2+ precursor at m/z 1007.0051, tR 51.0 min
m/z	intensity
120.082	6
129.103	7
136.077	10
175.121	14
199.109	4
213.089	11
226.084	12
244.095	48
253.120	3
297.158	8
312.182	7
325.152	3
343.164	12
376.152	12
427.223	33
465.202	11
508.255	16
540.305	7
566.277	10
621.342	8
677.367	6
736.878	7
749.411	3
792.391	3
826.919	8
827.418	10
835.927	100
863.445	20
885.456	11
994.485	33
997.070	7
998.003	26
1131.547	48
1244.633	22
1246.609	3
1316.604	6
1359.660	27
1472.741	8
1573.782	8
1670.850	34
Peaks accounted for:
- y1 +R, 175.12
- y4 +GFE, 508.26
- y5 +I, 621.34
- y7 +NQ, 863.45
- y8 +M, 994.49
- y9 +H, 1131.55
- y9++, 566.28
- y10 +I, 1244.63
- y11 +D, 1359.66
- y12 +I, 1472.74
- y12++, 736.88
- y13 +T, 1573.78
- y14 +P, 1670.85
- y14++, 835.93
- y15++ +V, 885.46
- b2 +EN, 244.10
- b3 +V, 343.16
- y14-H2O++, 826.92
- y14-NH3++, 827.42
- b2-H2O, 226.08
- b3-H2O, 325.15
- b11-H2O, 1246.61
- precursor-H2O++, 998.00
- internal PT, 199.11
- internal PTID, 427.22
- internal PTIDI, 540.31
- internal PTIDIH, 677.37
- imm F, 120.08
Best hit: ENVPTIDIHMNQIGFER (confidence 99%)
Modifications: none | Calculated monoisotopic mass: 2011.9786 Da | Bond coverage: 12 of 16 | Protein match: Procollagen-lysine,2-oxoglutarate 5-dioxygenase 1 (PLOD1, Q02809) | Protein's organism: Homo sapiens | Precursor neutral mass: 2011.996 Da

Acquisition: This sample is of Homo sapiens origin. The peptide ions were fragmented by HCD.